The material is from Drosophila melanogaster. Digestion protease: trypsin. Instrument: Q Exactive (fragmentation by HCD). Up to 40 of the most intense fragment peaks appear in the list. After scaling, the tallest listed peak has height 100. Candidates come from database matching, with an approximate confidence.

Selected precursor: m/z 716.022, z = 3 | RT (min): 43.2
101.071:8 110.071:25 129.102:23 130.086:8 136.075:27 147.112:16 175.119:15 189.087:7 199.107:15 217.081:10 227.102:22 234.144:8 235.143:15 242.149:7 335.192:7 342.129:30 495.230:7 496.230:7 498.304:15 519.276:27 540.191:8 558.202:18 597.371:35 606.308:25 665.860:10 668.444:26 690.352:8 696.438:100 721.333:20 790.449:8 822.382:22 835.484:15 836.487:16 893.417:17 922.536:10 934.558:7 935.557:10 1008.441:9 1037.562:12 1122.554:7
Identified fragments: 147.112 = y1+ +K | 234.144 = y2+ +S | 335.192 = y3+ +T | 519.276 = y5+ +PS | 606.308 = y6+ +S | 721.333 = y7+ +D | 822.382 = y8+ +T | 893.417 = y9+ +A | 1008.441 = y10+ +D | 498.304 = b4+ | 597.371 = b5+ +V | 696.438 = b6+ +V | 922.536 = b8+ +PE | 1037.562 = b9+ +D | 129.102 = y1-H2O+ | 130.086 = y1-NH3+ | 668.444 = a6+ | 189.087 = internal ST | 199.107 = internal PE-CO | 217.081 = internal DT | 227.102 = internal PE | 342.129 = internal PED | 558.202 = internal PEDTD
What it could be:
  IRVEVVPEDTDATDSPSTSK (99%)
Modified residues: none
Elemental formula: C89H148N24O37
Calculated monoisotopic mass: 2145.0437 Da
Explained intensity: 71%
Cleavages seen: 14 of 19